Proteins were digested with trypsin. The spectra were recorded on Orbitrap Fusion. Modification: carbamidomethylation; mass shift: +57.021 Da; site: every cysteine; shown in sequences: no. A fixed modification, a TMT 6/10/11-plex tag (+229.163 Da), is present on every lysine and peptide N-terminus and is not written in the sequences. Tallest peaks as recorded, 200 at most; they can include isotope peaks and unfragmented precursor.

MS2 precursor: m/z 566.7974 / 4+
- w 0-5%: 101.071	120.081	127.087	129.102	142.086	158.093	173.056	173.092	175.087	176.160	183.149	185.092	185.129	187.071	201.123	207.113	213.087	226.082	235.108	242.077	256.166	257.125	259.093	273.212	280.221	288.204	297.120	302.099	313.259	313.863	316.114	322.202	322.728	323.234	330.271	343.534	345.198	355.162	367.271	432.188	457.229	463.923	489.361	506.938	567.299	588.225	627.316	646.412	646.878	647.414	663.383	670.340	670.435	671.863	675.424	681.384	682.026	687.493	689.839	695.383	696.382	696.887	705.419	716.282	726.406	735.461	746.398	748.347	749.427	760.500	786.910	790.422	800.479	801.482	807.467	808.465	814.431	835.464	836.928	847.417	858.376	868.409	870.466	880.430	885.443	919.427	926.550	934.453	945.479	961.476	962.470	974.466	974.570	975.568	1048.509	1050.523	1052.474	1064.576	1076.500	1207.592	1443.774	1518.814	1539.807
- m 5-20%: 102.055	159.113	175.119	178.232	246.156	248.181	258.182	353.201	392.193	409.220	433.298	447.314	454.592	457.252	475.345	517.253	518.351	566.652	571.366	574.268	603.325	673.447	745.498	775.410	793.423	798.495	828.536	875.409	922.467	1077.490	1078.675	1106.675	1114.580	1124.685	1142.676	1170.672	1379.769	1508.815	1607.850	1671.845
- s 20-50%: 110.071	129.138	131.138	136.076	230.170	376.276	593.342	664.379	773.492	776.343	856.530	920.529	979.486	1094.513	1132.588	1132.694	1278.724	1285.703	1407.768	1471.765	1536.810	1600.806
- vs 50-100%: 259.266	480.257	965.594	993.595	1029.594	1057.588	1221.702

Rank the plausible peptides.
KGEM[+15.9949]HLN[+0.9840]GEEALAYAR
Match probability: 99%
Not ruled out: none found

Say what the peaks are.
y(1) (175.119); y(2) (246.156); y(3) (409.220); y(4) (480.257); y(5) (593.342); y(6) (664.379); y(7) (793.423); y(8) (922.467); y(9) (979.486); y(10) (1094.513); y(11) (1207.592); b(2)^2 (322.728); b(3) (773.492); b(4) (920.529); b(5) (1057.588); b(5)^3 (353.201); b(6) (1170.672); b(7) (1285.703); b(8)^2 (671.863); b(9) (1471.765); b(10) (1600.806); b(11) (1671.845); y(1)-17 (158.093); y(3)-17 (392.193); y(7)-18 (775.410); y(9)-18 (961.476); y(10)-18 (1076.500); y(10)-17 (1077.490); b(4)-64 (856.530); b(5)-64 (993.595); b(6)-64 (1106.675); b(7)-64 (1221.702); b(8)-64 (1278.724); b(9)-64 (1407.768); b(10)-64 (1536.810); b(11)-64 (1607.850); a(3) (745.498); a(5) (1029.594); a(6) (1142.676); a(9) (1443.774); precursor^2 (1132.588); int(ALA) (256.166); int(N[+0.9840]GE) (302.099); int(GEE) (316.114); imm E (102.055); imm H (110.071); imm Y (136.076); tag ion (230.170); tag reporter (129.138); tag reporter (131.138)

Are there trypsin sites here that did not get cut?
1, on the C-terminal side of K1.

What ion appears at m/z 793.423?
For m/z 793.423, the assignment is y(7): the last 7 residues (EALAYAR), charge 1+.

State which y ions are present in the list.
y1, y2, y3, y4, y5, y6, y7, y8, y9, y10 and y11.

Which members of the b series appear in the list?
b2, b3, b4, b5, b6, b7, b8, b9, b10 and b11.